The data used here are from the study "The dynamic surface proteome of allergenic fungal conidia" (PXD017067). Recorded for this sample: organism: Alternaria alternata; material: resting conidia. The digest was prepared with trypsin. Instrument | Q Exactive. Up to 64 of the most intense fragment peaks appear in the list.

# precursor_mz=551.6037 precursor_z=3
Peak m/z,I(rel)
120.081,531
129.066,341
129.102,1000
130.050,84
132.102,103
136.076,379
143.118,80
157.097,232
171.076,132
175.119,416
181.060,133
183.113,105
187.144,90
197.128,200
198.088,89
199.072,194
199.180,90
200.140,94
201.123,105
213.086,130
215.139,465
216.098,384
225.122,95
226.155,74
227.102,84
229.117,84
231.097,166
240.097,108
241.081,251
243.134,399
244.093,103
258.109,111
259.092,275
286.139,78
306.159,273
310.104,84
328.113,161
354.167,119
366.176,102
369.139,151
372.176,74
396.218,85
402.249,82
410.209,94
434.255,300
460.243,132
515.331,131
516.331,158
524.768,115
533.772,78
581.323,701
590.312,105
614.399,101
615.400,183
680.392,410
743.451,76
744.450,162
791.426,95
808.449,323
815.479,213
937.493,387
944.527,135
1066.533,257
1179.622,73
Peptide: TNEELEEQVFKMR
Est. probability: 0.99
Mods: none
Calculated monoisotopic mass: 1651.7876 Da
Mass error: +1.0 ppm
Matched intensity: 58%
Observed mass: 1651.789 Da
Annotated peaks:
581.323  y(4)
120.081  imm(F)
215.139  int EL-CO
175.119  y(1)
680.392  y(5)
243.134  int EL
937.493  y(7)
216.098  b(2)
808.449  y(6)
434.255  y(3)
259.092  int EE
306.159  y(2)
1066.533  y(8)
241.081  int EE-H2O
199.072  b(2)-NH3
231.097  int EE-CO
328.113  b(3)-NH3
460.243  y(7)-H2O^2+
354.167  int EEL-H2O
524.768  y(8)-H2O^2+
258.109  int EQ
240.097  int EQ-H2O
590.312  y(9)^2+
244.093  int NE
791.426  y(6)-NH3
225.122  int EL-H2O
198.088  b(2)-H2O
396.218  y(6)-NH3^2+
533.772  y(8)^2+
372.176  int EEL
1179.622  y(9)